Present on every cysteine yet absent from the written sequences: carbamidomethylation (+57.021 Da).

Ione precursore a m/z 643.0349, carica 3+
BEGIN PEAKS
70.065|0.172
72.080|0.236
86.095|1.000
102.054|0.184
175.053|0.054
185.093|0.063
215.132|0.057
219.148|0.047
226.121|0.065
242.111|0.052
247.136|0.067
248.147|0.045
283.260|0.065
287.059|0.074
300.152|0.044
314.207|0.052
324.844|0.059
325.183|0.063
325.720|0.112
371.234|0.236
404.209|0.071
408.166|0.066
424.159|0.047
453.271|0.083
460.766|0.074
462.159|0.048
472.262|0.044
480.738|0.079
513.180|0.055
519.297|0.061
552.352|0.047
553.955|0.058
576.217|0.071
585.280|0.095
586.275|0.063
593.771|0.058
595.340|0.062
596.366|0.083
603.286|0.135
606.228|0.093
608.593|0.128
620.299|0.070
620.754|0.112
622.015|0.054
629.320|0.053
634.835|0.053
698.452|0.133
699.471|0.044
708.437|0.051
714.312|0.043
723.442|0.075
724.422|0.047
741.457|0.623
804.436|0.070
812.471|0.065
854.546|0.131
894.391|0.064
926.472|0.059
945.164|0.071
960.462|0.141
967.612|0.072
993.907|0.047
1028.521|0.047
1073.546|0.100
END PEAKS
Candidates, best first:
1. VFGTTDPLEIIPQVVKK[+43.0058]	20%
2. VFGTTDPLEIIPQVVK[+43.0058]K	15%
The peaks do not settle the modification site.
Ion assignments (first sequence): 70.07 imm P; 72.08 imm V; 86.10 imm L/I; 102.05 imm E; 219.15 a(2); 325.18 int(PQV); 371.23 y(6)++; 453.27 int(PLEI); 552.35 int(PQVVK); 596.37 y(10)-H2O++; 603.29 b(6)-H2O; 724.42 y(6)-NH3; 741.46 y(6); 812.47 y(14)++; 854.55 y(7); 960.46 b(9); 967.61 y(8); 1073.55 b(10)

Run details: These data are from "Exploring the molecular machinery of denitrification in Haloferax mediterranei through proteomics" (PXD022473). The sample comes from Haloferax mediterranei ATCC 33500. The sample: strain: R-4 (ATCC 33500); material: membrane fraction (detergent micelles); genotype: wild type; treatment: anaerobic with 50 mM nitrate (denitrifying); time: 6 days anaerobic incubation; medium: 20% salt water with 0.5% yeast extract; extract: Triton X-100 solubilised membrane proteins; method: reversed-phase peptide LC, positive ESI QTOF, Auto MS/MS. Protease for the digest: trypsin. The spectra were recorded with CID fragmentation.